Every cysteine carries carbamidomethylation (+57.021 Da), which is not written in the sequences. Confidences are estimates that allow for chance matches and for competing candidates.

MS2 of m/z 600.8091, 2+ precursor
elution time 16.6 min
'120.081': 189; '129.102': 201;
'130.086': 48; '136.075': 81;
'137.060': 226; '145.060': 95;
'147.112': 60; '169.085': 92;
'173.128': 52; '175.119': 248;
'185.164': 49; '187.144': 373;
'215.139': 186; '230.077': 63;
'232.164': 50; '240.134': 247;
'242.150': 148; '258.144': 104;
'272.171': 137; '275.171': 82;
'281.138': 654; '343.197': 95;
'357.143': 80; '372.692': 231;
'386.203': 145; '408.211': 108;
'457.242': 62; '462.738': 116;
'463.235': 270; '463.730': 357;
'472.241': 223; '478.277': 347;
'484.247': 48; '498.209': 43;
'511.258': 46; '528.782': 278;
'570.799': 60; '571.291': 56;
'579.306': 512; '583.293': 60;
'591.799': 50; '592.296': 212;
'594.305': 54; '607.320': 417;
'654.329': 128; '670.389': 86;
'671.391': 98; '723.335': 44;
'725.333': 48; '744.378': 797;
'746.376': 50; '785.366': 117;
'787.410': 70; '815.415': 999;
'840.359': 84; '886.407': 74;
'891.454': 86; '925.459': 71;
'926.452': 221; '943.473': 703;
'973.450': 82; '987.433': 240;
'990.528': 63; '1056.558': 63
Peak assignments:
| m/z | ion |
|---|---|
| 120.081 | Imm-F |
| 145.060 | b1 |
| 175.119 | y1 |
| 240.134 | b2-H2O |
| 242.150 | internal IQ |
| 258.144 | b2 |
| 372.692 | y6++ |
| 386.203 | b3 |
| 408.211 | y7++ |
| 457.242 | b4 |
| 463.235 | y8-H2O++ |
| 463.730 | y8-NH3++ |
| 472.241 | y8++ |
| 478.277 | y4 |
| 528.782 | y9++ |
| 591.799 | precursor-H2O++ |
| 592.296 | precursor-NH3++ |
| 607.320 | y5 |
| 723.335 | b6 |
| 744.378 | y6 |
| 815.415 | y7 |
| 925.459 | y8-H2O |
| 926.452 | y8-NH3 |
| 943.473 | y8 |
| 1056.558 | y9 |
Leading candidate: (carb)-TIQAHEGFVR
Probability: 99%
Formula: C52H81N17O16; Mass error: -0.9 ppm; Explained intensity: 58%; Bonds covered: 7 of 9; Precursor neutral mass: 1199.604 Da; Order not shown by the fragments: G7-V9

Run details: Species of origin: Homo sapiens. Sample details: run type: fraction series; strain: HEK293; material: cells; fraction: 09. Cleavage enzyme: trypsin. Dissociation method: HCD.